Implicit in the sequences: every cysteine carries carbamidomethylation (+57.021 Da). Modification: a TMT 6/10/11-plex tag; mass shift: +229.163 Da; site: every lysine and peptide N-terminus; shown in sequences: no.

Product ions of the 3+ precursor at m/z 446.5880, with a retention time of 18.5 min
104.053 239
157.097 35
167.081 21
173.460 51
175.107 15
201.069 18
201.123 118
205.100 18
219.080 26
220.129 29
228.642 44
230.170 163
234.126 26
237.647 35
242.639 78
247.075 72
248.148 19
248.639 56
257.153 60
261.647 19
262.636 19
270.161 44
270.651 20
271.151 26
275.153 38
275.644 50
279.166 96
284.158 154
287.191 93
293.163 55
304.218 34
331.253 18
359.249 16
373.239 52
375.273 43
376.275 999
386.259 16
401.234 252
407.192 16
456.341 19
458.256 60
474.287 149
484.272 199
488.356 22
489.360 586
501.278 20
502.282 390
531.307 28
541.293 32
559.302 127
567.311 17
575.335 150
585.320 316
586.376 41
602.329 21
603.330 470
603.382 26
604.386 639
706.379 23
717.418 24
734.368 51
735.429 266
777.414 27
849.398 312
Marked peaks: 376.275 y1 +K; 489.360 y2 +I; 604.386 y3 +D; 735.429 y4 +M; 287.191 b1 +G; 401.234 b2 +N; 502.282 b3 +T; 603.330 b4 +T; 734.368 b5 +M; 849.398 b6 +D; 359.249 y1-NH3; 586.376 y3-H2O; 717.418 y4-H2O; 484.272 b3-H2O; 585.320 b4-H2O; 373.239 a2; 474.287 a3; 575.335 a4; 706.379 a5; 219.080 int(MD-CO); 247.075 int(MD); 104.053 imm(M); 230.170 tag ion
Best match: GNTTMDIK, very strong
Modifications: only the fixed ones | Formula: C51[13C]8H102N12[15N]2O18S | Calculated monoisotopic mass: 1336.7426 Da | Precursor mass error: -0.3 ppm | Explained intensity: 77% | Bonds covered: 7 of 7 | Source protein: Calcium-binding tyrosine phosphorylation-regulated protein (CABYR, O75952) | Position in protein: 49-56 | Order not fixed by the main ion series: none

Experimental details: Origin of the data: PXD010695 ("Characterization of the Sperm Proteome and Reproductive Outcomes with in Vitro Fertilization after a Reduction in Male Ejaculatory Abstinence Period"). Sampled organism(s): Homo sapiens. Sample details: material: sperm from semen; clinical group: normal. Protein cleavage by trypsin. Acquisition details: instrument Orbitrap Fusion, fragmentation HCD.